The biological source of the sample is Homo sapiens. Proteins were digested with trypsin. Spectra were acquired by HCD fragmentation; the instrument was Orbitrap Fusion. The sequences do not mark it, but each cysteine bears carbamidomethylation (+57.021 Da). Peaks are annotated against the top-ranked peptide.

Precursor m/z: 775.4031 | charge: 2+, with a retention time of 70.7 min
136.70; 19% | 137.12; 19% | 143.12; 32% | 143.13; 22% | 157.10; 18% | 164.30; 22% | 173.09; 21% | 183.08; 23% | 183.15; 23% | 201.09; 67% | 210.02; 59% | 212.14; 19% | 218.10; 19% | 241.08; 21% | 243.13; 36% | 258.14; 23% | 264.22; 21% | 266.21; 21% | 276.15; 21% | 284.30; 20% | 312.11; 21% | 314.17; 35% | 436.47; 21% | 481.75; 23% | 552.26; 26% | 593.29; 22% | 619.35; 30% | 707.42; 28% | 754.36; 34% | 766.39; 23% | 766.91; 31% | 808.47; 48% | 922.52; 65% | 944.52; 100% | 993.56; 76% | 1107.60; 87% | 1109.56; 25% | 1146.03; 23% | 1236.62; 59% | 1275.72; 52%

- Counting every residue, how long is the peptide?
  Residues: 14.

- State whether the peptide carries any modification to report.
  Yes, report a SILAC label on K14.

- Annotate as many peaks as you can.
  264.22 [y2 +LK(+4.03)], 707.42 [y6], 808.47 [y7 +T], 922.52 [y8 +N], 993.56 [y9 +A], 1107.60 [y10 +N], 1236.62 [y11 +E], 201.09 [b2 +EA], 314.17 [b3 +L], 183.08 [b2-H2O], 173.09 [a2], 766.39 [parent-H2O++], 243.13 [int LE]

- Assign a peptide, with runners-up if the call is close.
  EALENANTNTEVLK(+4.03)
Assignment confidence: 0.99

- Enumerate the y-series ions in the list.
  y2, y6, y7, y8, y9, y10 and y11.

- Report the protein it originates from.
  Charged multivesicular body protein 4b (CHMP4B, Q9H444), residues 94 to 107.

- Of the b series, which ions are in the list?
  b2 and b3.